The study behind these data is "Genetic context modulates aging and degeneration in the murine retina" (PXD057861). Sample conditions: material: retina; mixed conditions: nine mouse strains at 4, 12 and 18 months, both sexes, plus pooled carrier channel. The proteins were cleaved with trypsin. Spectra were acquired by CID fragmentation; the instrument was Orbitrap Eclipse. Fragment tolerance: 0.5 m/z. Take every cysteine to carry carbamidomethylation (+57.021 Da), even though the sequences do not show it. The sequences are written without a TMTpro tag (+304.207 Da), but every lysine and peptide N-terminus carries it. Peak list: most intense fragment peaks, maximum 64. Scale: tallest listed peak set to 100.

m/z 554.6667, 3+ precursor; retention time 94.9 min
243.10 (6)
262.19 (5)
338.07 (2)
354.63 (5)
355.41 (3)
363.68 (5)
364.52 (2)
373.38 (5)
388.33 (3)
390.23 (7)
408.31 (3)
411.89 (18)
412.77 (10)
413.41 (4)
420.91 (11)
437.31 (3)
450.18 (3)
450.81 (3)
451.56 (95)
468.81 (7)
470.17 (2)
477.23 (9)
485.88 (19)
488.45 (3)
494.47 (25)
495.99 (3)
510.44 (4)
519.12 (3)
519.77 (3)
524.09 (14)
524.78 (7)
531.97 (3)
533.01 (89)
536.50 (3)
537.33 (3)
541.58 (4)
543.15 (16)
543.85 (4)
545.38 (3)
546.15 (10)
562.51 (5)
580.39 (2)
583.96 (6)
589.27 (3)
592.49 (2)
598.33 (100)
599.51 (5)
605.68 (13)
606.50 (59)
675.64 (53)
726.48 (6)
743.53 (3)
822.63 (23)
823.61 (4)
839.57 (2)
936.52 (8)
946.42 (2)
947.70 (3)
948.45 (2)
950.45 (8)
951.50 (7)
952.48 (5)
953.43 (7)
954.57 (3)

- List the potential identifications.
  YELLLQM(ox)K (0.95)

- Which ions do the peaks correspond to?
  y1: 451.56
y5^2: 477.23
b6-H2O^2: 524.09
b6^2: 533.01
y2: 598.33
y2 M+1: 599.51
b7^2: 606.50
y3: 726.48
y4: 839.57
b5: 936.52

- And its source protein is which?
  Vacuolar protein sorting-associated protein 37A (Vps37a, Q8CHS8), residues 301 to 308.